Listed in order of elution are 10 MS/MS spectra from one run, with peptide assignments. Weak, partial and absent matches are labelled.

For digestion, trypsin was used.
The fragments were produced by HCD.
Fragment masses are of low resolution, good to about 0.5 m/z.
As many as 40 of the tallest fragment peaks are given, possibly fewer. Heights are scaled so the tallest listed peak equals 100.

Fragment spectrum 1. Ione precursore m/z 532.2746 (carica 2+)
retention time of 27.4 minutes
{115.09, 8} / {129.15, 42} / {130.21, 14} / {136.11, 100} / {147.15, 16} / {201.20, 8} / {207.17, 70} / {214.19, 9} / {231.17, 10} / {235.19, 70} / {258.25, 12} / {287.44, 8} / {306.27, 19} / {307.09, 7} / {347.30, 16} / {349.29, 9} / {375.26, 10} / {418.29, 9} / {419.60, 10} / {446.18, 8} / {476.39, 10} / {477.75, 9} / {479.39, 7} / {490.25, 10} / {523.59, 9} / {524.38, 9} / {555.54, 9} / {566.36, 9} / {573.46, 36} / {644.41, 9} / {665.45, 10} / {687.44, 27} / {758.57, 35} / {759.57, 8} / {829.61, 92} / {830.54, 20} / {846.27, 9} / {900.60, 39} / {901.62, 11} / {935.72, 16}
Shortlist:
#1 YAAANPETVK | 0.99
Fragment assignments: y1 147.15 | y3 347.30 | y4 476.39 | y5 573.46 | y5 2+ 287.44 | y6 687.44 | y7 758.57 | y8 829.61 | y9 900.60 | b2 235.19 | b3 306.27 | y1-H2O 129.15 | a2 207.17 | a4 349.29 | precursor-H2O 2+ 523.59 | y7 isotope 759.57 | y8 isotope 830.54 | y9 isotope 901.62

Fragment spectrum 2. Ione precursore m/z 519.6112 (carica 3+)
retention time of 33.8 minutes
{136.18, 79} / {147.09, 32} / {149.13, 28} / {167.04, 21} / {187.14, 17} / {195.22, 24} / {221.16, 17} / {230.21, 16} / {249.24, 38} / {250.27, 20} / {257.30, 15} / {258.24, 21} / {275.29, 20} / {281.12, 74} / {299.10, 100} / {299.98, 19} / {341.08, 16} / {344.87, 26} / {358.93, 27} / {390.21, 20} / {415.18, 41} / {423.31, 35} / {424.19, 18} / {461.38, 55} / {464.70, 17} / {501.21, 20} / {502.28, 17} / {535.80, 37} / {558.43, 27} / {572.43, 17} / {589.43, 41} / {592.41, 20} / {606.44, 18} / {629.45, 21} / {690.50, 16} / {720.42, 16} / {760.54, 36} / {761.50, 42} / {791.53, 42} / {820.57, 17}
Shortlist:
#1 HGEVPAEAHAALVQK | 0.99
Fragment assignments: y1 147.09 | y2 275.29 | y5 558.43 | y6 629.45 | b2 195.22 | b4 423.31 | b7 720.42 | b8 791.53 | b9 2+ 464.70 | b11 2+ 535.80 | b12 2+ 592.41 | y2-H2O 257.30 | y2-NH3 258.24 | y8-NH3 820.57

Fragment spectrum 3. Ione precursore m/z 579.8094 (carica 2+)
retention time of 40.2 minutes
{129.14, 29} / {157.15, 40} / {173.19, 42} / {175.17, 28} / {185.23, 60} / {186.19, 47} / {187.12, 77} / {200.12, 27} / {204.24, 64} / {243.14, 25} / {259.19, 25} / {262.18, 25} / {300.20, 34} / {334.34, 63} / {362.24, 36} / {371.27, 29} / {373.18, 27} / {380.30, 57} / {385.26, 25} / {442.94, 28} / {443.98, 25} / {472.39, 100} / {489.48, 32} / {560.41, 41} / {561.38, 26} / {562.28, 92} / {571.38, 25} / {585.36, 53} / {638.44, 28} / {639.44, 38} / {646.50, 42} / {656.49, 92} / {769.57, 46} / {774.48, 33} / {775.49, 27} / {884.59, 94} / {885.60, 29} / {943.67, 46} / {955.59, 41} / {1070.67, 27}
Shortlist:
#1 KQNTLALDANA | 0.99
Fragment assignments: y2 204.24 | b3 371.27 | b4 472.39 | b5 585.36 | b6 656.49 | b7 769.57 | b7 2+ 385.26 | b8 884.59 | b8 2+ 442.94 | b9 955.59 | y4-NH3 373.18 | b6-H2O 638.44 | b6-NH3 639.44 | b8 isotope 885.60

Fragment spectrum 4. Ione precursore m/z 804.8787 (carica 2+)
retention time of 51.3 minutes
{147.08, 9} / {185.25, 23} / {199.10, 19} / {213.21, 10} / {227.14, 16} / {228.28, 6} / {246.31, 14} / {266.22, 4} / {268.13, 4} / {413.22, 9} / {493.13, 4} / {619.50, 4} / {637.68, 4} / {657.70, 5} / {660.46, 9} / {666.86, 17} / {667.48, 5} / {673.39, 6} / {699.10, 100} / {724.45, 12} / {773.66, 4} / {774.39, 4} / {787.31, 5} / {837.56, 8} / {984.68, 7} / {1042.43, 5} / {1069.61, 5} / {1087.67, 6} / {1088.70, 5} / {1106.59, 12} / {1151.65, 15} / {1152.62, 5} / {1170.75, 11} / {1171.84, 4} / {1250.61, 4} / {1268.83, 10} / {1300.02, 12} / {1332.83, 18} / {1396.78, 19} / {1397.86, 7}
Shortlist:
#1 VIPEGEM[Oxidation]LSM[Oxidation]EDVK | 0.99
Fragment assignments: y1 147.08 | y2 246.31 | y6 724.45 | y7 837.56 | y8 984.68 | y8 2+ 493.13 | y10 1170.75 | y12 1396.78 | y12 2+ 699.10 | b2 213.21 | y5-H2O 619.50 | a2 185.25 | y10 isotope 1171.84 | y12 isotope 1397.86

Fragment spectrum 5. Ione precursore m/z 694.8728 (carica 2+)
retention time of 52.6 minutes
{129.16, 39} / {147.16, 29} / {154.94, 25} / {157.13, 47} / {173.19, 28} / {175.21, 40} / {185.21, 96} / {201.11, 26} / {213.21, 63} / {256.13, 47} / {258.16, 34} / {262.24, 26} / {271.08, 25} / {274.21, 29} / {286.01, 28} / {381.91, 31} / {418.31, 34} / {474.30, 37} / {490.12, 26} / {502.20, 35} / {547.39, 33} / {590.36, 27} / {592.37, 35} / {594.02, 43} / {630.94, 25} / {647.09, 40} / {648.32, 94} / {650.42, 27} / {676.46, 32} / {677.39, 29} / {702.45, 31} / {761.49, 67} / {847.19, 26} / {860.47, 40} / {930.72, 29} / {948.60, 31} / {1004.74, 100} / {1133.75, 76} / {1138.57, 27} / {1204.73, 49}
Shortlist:
#1 LAAEGSVLTETAAR | 0.99
Fragment assignments: y1 175.21 | y4 418.31 | y5 547.39 | y6 648.32 | y7 761.49 | y8 860.47 | y9 2+ 474.30 | y10 1004.74 | y11 1133.75 | y12 1204.73 | b2 185.21 | b3 256.13 | a2 or y1-H2O 157.13

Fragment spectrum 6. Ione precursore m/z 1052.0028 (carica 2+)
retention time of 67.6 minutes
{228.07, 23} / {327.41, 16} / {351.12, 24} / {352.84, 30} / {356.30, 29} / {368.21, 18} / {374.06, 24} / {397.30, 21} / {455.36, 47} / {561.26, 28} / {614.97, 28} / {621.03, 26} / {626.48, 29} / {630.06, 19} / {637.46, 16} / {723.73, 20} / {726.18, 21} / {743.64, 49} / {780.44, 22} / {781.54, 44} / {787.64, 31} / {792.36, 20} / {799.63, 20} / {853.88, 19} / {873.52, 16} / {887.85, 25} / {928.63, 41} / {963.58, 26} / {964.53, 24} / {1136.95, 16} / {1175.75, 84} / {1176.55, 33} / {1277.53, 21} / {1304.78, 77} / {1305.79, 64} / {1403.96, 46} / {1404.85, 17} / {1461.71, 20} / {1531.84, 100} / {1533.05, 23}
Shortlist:
#1 SGTVQVQVEPDSPAFAEADR | 0.90
Fragment assignments: y5 561.26 | y9 963.58 | y11 1175.75 | y12 1304.78 | y13 1403.96 | y14 1531.84 | b8 799.63 | b9 928.63 | b3-H2O 228.07 | b4-H2O 327.41 | b5-H2O 455.36 | b8-H2O 781.54 | y12 isotope 1305.79 | y13 isotope 1404.85

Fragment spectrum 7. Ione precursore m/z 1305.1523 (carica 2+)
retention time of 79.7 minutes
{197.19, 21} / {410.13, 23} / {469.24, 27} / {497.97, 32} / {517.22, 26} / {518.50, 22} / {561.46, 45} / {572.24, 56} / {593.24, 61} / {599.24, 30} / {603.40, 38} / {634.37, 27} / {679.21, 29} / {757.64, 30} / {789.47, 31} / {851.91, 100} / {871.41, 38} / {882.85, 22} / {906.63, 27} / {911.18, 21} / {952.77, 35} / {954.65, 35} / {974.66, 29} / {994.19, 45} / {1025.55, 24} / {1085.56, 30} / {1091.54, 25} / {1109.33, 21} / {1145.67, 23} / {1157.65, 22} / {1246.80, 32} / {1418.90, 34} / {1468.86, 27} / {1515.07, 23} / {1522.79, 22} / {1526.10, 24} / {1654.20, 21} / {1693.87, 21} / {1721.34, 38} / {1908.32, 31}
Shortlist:
#1 VEM[Oxidation]NLVTSQGVGQSIGSVTITETDK | 0.60
Fragment assignments: y5 593.24 | y8 906.63 | y19 1908.32 | y19 2+ 954.65 | b5 603.40 | y7-H2O 789.47 | y11-H2O 1145.67 | y24-H2O 2+ 1246.80 | b11-NH3 1157.65

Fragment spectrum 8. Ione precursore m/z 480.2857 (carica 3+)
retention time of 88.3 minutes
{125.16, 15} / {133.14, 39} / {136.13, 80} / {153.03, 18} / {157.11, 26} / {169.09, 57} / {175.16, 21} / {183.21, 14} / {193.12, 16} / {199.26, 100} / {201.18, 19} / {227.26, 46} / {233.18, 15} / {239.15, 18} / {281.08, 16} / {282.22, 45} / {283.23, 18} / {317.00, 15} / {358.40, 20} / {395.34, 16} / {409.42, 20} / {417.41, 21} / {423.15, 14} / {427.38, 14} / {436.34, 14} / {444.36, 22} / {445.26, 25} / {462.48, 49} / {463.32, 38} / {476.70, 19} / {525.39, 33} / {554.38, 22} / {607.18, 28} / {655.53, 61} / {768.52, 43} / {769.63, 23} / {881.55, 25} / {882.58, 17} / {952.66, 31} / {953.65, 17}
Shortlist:
#1 LLYPALLTHIER | 0.99
Fragment assignments: y1 175.16 | y3 417.41 | y4 554.38 | y5 655.53 | y6 768.52 | y7 881.55 | y8 952.66 | y8 2+ 476.70 | y9 2+ 525.39 | y10 2+ 607.18 | b2 227.26 | y1-H2O 157.11 | a2 199.26 | imm. Y 136.13 | y6 isotope 769.63 | y7 isotope 882.58 | y8 isotope 953.65

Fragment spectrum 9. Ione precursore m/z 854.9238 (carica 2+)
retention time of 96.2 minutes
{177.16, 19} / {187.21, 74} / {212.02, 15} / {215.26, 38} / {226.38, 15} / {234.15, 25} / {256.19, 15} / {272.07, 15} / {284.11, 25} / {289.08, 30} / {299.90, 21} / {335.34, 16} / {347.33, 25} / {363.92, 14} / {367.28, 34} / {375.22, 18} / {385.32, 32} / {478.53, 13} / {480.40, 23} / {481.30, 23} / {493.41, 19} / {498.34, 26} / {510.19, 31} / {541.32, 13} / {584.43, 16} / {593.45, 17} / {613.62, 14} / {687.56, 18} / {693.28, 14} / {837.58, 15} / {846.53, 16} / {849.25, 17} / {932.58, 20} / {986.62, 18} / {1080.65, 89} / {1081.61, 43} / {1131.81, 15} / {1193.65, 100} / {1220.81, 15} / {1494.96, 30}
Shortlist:
#1 TISTLLGDDEIFDNR | 0.90
Fragment assignments: y2 289.08 | y9 1080.65 | y10 1193.65 | y13 1494.96 | b2 215.26 | b3-H2O 284.11 | b4-H2O 385.32 | b5-H2O 498.34 | a2 187.21 | a4 375.22 | y9 isotope 1081.61

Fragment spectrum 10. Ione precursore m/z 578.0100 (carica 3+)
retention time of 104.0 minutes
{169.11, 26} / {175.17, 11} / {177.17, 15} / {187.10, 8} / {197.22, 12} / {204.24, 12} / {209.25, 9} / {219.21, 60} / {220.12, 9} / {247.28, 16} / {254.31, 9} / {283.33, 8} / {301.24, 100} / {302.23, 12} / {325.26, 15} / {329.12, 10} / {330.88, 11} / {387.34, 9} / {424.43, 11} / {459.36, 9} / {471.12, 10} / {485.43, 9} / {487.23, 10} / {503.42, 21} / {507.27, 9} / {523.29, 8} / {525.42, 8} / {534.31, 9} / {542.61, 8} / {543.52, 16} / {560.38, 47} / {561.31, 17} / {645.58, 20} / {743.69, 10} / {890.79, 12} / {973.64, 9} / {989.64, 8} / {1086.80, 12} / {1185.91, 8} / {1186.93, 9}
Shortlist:
#1 FVPVGAVVHALELVPGK | 0.90
Fragment assignments: y2 204.24 | y3 301.24 | y13 2+ 645.58 | y15 2+ 743.69 | b2 247.28 | y2-NH3 187.10 | y3-H2O 283.33 | a2 219.21